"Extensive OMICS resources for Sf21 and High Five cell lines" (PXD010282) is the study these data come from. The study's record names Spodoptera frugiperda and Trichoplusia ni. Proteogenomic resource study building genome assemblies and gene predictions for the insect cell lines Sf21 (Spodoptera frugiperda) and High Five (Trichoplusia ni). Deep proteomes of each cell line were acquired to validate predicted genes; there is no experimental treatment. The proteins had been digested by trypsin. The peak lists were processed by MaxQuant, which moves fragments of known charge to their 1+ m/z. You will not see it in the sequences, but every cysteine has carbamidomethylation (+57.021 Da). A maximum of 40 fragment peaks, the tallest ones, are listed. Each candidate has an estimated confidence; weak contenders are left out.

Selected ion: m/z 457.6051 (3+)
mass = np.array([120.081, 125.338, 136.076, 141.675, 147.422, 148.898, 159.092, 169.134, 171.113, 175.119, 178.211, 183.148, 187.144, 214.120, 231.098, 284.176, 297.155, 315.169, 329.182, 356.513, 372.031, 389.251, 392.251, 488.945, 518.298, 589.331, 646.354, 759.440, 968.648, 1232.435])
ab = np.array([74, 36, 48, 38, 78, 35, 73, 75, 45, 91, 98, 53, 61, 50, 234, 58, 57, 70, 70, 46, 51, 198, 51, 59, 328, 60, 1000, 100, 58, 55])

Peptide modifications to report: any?
Nope.

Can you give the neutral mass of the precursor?
1369.793 Da, from (m/z − 1.00728) × 3.

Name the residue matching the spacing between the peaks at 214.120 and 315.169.
The gap amounts to 101.049; the matching residue is threonine (T) at residue mass 101.048.

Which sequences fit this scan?
VNTLIALGAETIR, probability 99%

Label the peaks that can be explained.
y6 at 646.354 | y4 at 518.298 | internal ET at 231.098 | y3 at 389.251 | y7 at 759.440 | y1 at 175.119 | b3 at 315.169 | internal NTL at 329.182 | y5 at 589.331 | b3-H2O at 297.155 | b2 at 214.120 | internal LG at 171.113

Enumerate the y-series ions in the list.
y1, y3, y4, y5, y6 and y7.

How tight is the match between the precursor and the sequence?
+0.4 ppm, based on a calculated m/z of 457.6049.

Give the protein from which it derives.
Cystathionine beta-synthase (LOC113504890, A0A7E5WSQ6, Trichoplusia ni), residues 139 to 151.